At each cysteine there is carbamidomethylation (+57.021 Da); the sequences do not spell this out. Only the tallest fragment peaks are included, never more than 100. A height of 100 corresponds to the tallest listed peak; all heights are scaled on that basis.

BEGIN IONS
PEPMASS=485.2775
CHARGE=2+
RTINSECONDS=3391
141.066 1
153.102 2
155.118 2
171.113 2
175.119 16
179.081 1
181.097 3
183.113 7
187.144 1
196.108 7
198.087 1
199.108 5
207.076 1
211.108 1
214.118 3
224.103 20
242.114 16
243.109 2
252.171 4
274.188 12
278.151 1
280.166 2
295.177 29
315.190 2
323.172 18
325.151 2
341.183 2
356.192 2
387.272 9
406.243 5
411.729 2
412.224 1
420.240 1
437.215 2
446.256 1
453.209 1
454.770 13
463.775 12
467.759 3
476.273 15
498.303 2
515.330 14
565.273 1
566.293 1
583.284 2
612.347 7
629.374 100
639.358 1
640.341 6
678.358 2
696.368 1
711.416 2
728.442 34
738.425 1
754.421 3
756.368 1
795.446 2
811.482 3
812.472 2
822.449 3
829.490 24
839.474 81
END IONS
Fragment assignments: 175.119 y(1) +R; 274.188 y(2) +V; 387.272 y(3) +L; 515.330 y(4) +Q; 629.374 y(5) +N; 315.190 y(5) 2+; 728.442 y(6) +V; 829.490 y(7) +T; 141.066 b(1) +[Carbamyl]-P; 242.114 b(2) +T; 341.183 b(3) +V; 583.284 b(5) +NQ; 696.368 b(6) +L; 498.303 y(4)-NH3; 612.347 y(5)-NH3; 711.416 y(6)-NH3; 811.482 y(7)-H2O; 406.243 y(7)-H2O 2+; 224.103 b(2)-H2O; 323.172 b(3)-H2O; 437.215 b(4)-H2O; 565.273 b(5)-H2O; 678.358 b(6)-H2O; 214.118 a(2); 476.273 parent-H2O 2+; 243.109 NQ internal; 356.192 NQL internal
Peptide: [Carbamyl]-PTVNQLVR
Probability: 0.55
Alternative assignments: something else (confidence 0.45)
Precursor neutral mass: 968.540 Da

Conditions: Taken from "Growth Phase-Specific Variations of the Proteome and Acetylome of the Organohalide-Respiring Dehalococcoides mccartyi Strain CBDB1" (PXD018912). Organism of origin: Dehalococcoides mccartyi CBDB1. The study examines how the proteome and the lysine acetylome of the organohalide-respiring bacterium Dehalococcoides mccartyi strain CBDB1 change across growth phases when it grows on 1,2,3-trichlorobenzene. Triplicate cultures were harvested in exponential and stationary phase. A second experiment also covered the inoculum and a control culture without electron acceptor, alongside transcript quantification of reductive dehalogenase genes. Sample conditions: strain: CBDB1; material: cells; medium: carbonate-buffered synthetic medium with acetate, hydrogen and 1,2,3-trichlorobenzene. Proteolysis was carried out with trypsin.